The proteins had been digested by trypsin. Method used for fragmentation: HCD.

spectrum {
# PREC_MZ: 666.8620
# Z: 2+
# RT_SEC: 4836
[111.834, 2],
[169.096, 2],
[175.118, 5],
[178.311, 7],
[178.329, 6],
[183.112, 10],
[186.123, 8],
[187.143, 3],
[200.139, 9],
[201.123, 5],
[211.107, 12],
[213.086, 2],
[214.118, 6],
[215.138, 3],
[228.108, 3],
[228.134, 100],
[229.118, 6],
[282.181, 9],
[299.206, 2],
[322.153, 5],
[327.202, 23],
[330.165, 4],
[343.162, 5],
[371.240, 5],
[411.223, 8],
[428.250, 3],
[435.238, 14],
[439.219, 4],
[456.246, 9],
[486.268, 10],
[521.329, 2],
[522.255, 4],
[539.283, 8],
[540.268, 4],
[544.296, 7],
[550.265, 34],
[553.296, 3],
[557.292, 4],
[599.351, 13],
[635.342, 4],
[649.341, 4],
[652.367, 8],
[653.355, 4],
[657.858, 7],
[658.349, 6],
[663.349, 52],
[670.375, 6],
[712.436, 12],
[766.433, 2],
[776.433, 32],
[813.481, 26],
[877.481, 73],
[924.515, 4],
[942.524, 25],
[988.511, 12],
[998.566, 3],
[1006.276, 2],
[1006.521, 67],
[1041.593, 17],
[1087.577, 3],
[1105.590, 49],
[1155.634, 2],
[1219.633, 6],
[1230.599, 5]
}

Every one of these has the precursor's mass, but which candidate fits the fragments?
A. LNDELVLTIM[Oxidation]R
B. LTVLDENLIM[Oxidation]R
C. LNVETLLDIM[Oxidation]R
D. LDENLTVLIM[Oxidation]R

C
Ion matches (b and y): 8 for A, 5 for B, 16 for C and 5 for D.

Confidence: very strong, 99%
Identified fragments: y1 (175.118), internal NV-CO (186.123), internal TL-CO (187.143), a2 (200.139), internal VE-CO (201.123), b2-NH3 (211.107), internal NV (214.118), internal TL (215.138), b2 (228.134), internal VE (229.118), a3 (299.206), y2 (322.153), b3 (327.202), internal VET (330.165), internal NVE (343.162), y3-CH4SO (371.240), a4 (428.250), y3 (435.238), b4-NH3 (439.219), b4 (456.246), y4-CH4SO (486.268), b5-H2O (539.283), b5-NH3 (540.268), y9-H2O 2+ (544.296), y4 (550.265), y9 2+ (553.296), b5 (557.292), y5-CH4SO (599.351), b6-H2O (652.367), b6-NH3 (653.355), precursor-H2O 2+ (657.858), precursor-NH3 2+ (658.349), y5 (663.349), b6 (670.375), y6-CH4SO (712.436), b7-NH3 (766.433), y6 (776.433), y7-CH4SO (813.481), y7 (877.481), y8-CH4SO (942.524), y8-H2O (988.511), y8 (1006.521), y9-CH4SO (1041.593), y9-H2O (1087.577), y9 (1105.590), y10-CH4SO (1155.634), y10 (1219.633)